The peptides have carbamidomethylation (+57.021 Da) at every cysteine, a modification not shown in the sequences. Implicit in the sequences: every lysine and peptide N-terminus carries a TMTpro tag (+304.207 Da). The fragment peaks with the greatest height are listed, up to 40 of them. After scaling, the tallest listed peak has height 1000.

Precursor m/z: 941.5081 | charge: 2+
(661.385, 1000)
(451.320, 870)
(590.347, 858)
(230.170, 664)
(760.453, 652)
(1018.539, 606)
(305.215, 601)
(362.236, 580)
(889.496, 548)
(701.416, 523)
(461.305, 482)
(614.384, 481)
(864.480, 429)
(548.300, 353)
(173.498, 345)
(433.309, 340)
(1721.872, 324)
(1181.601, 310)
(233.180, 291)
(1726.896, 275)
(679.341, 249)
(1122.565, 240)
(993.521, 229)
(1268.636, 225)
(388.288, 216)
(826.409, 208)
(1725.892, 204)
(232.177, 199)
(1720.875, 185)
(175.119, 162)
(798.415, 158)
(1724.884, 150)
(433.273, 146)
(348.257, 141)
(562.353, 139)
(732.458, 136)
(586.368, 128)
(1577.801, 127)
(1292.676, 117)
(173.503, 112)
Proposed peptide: GVEAVEEYSYK
Match probability: 0.99
Chemical formula: C73[13C]14H134N14[15N]4O27 | Explained intensity: 67% | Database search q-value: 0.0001 | Precursor neutral mass: 1881.002 Da
Labelled peaks:
intact tag	305.215
b1	362.236
a2	433.309
y1	451.320
b2	461.305
a3	562.353
b3	590.347
y2	614.384
b4	661.385
y3	701.416
a5	732.458
b5	760.453
y4	864.480
b6	889.496
y5	993.521
b7	1018.539
y6	1122.565
b8	1181.601
b9	1268.636
y8	1292.676

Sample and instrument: The material is from Rattus norvegicus. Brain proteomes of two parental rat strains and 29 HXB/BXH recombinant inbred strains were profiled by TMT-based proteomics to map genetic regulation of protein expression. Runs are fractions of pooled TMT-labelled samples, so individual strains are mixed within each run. Experimental condition: material: whole brain. Protease for the digest: trypsin. Instrument and fragmentation method: Orbitrap Fusion, HCD.